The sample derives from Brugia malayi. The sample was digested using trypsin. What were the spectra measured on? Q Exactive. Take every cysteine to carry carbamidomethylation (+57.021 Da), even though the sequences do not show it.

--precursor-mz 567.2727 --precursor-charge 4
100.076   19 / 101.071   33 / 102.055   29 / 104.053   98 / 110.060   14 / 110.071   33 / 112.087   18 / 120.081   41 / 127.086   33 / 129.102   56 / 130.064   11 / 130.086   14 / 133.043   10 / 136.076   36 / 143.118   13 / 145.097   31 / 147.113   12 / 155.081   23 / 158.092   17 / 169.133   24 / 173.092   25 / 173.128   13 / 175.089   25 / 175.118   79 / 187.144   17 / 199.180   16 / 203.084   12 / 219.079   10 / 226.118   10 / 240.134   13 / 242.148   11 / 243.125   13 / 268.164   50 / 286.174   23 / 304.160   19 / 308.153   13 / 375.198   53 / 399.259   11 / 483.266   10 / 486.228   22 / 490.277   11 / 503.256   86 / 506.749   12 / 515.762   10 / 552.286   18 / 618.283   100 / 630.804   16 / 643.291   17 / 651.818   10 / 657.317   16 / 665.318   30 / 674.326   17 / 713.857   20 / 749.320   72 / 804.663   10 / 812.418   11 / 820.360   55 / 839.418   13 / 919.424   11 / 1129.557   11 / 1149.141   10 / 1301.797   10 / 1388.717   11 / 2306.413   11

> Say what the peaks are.
y1 (175.118), y2 (304.160), y3 (375.198), y4 (503.256), y5 (618.283), y6 (749.320), y7 (820.360), y8 (919.424), b2 (173.092), b3 (286.174), b4 (399.259), b10 (1129.557), b11^2 (630.804), b12^2 (674.326), y1-NH3 (158.092), y4-NH3 (486.228), y4-H2O^2 (243.125), b2-H2O (155.081), b3-H2O (268.164), b12-H2O^2 (665.318), a2 (145.097), internal-AM-CO (175.089), internal-AM (203.084), internal-MS (219.079), internal-LQ (242.148), imm Q (101.071), imm E (102.055), imm M (104.053), imm R-NH3 (112.087)

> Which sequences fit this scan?
ATLLQSEKEEMSVAMDQAER
Conf.: secure, 99%

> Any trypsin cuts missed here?
The chain stayed uncut after K8, which makes 1.

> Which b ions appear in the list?
b2, b3, b4, b10, b11 and b12.

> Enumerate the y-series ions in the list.
y1, y2, y3, y4, y5, y6, y7 and y8.